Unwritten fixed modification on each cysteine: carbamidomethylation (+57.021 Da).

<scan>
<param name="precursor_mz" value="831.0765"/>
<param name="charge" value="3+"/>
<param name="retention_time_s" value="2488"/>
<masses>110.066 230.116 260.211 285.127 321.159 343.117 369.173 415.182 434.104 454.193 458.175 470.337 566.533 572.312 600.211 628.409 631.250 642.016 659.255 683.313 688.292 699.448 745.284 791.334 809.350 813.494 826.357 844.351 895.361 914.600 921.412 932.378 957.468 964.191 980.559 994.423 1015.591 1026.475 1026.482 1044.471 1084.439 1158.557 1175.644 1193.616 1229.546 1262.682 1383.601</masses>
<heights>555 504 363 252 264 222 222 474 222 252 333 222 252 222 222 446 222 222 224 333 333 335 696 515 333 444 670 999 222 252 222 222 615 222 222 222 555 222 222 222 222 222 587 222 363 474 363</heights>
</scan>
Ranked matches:
  NYHNESVISNASCTTNASAPLLK [probable]
Elemental formula: C104H167N31O38S; Share of listed intensity explained: 38%; Cleavages seen: 10 of 22; Precursor neutral mass: 2490.208 Da
Peak identities: 230.116 = internal-ASA; 415.182 = b3+; 470.337 = y4+; 628.409 = y6+; 699.448 = y7+; 745.284 = b6+; 813.494 = y8+; 826.357 = b7-H2O+; 844.351 = b7+; 1015.591 = y10+; 1026.475 = b9-H2O+; 1044.471 = b9+; 1229.546 = b11+

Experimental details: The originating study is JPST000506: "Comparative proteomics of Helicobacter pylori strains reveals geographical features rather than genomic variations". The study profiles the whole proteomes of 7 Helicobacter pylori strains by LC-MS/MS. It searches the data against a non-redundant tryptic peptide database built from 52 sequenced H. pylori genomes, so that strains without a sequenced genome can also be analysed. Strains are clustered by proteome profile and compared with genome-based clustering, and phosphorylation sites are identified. Recorded for this sample: organism: Helicobacter pylori. The sample was digested using trypsin.